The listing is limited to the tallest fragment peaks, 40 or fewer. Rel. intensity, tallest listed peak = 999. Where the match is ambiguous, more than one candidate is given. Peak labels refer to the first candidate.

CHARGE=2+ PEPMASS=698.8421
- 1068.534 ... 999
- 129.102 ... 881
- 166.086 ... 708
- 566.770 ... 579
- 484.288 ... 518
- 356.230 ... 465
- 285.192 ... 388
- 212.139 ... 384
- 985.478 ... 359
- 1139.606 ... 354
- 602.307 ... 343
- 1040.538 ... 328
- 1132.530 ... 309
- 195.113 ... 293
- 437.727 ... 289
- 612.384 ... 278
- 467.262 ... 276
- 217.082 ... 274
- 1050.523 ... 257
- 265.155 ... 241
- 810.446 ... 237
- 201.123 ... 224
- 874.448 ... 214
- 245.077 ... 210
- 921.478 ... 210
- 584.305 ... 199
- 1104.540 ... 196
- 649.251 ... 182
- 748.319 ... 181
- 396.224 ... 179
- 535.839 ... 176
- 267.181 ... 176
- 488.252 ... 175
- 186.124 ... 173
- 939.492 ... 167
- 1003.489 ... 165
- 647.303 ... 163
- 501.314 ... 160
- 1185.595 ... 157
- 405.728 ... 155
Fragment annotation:
166.09 → y1
265.16 → y2
186.12 → b2
285.19 → b3
356.23 → b4
484.29 → b5
612.38 → b6
874.45 → b8
437.73 → b8^2
1003.49 → b9
1132.53 → b10
566.77 → b10^2
267.18 → b3-H2O
467.26 → b5-NH3
810.45 → b8-CH4SO
939.49 → b9-CH4SO
985.48 → b9-H2O
1068.53 → b10-CH4SO
1104.54 → a10
217.08 → internal-DE-CO
245.08 → internal-DE
Match: KGVAQKM[+15.9949]DEEVF - high
Modifications: oxidation on M7
Formula: C60H97N15O21S
Precursor error: -0.6 ppm
Cleavages seen: 9 of 11
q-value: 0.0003
Source protein: Probable Hsp90 co-chaperone cdc37 (cdc-37, O02108)
Position in protein: 321-332
Protein's organism: Caenorhabditis elegans
Residues the ladder does not order: K1-G2, M7-D8

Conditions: The biological source of the sample is Caenorhabditis elegans. Sample details: strain: syp-4::ha(ie29); gfp::cosa-1(meIs8); genotype: HA-tagged SYP-4, GFP-tagged COSA-1; material: meiotic nuclei from germline; time: young adult (48 hours after L1); medium: peptone-enriched nematode growth medium with E. coli OP50; treatment: bait: anti-HA antibody (SYP-4::HA); extract: anti-HA immunoprecipitation, in-gel digestion. Cleavage enzyme: chymotrypsin.